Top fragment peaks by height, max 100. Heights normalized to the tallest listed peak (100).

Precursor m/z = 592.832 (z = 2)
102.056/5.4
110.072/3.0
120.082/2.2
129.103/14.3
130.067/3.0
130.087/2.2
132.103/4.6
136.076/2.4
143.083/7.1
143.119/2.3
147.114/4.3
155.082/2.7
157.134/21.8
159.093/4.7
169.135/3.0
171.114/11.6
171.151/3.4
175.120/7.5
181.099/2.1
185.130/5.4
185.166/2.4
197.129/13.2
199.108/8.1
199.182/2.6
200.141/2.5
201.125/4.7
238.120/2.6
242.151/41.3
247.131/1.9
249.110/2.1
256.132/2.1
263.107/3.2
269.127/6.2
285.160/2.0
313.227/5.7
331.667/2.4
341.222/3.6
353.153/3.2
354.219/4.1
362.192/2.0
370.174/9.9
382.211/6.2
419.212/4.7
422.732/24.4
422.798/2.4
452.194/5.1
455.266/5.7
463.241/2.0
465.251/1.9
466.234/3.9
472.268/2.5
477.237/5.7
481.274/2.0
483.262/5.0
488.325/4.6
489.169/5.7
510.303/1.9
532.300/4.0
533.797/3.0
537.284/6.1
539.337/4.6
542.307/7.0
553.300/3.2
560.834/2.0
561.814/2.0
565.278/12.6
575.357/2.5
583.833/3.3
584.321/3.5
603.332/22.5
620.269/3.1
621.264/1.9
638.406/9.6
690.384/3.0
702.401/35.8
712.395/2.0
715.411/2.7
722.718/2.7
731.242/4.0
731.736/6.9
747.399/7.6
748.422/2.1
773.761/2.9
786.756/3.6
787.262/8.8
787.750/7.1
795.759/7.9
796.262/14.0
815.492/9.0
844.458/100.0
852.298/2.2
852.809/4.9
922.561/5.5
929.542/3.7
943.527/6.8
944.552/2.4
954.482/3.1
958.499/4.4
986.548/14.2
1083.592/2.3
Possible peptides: {"TPGNIVAIRPM(+15.99)": 0.80, "TPGNIVAIRP(+15.99)M": 0.15}
Too few site-determining ions to place the modification firmly.
Protein: Cell shape-determining protein MreB (mreB, A0A1M6FJQ7)
Location: 59-69
Ion assignments under the best match:
  702.401 y6+
  603.332 y5+
  986.548 y9+
  171.114 a2+
  370.174 b4+
  638.406 y6-CH4SO+
  815.492 y7+
  199.108 b2+
  542.307 y10++
  269.127 PGN internal
  382.211 PGNI internal
  455.266 a5+
  922.561 b9+
  102.056 y1-CH4SO+
  483.262 b5+
  419.212 y3+
  539.337 y5-CH4SO+
  532.300 y4+
  466.234 b5-NH3+
  929.542 y8+
  584.321 parent-NH3++
  583.833 parent-H2O++
  263.107 y2+
  353.153 b4-NH3+
  533.797 y10-NH3++
  238.120 b3-H2O+
  1083.592 y10+
  256.132 b3+
  181.099 b2-H2O+
  748.422 b8-H2O+
  285.160 GNI internal
  560.834 parent-CH4SO++
  465.251 b5-H2O+
  510.303 b10++

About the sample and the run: The biological source of the sample is Desulfofundulus sp. TPOSR. Experimental condition: strain: TPOSR (DSM 110707); genome: GCF_011393055.1; material: cells; time: mid-exponential phase. Protease for the digest: trypsin. How were the spectra acquired? On Orbitrap Exploris 480, using HCD.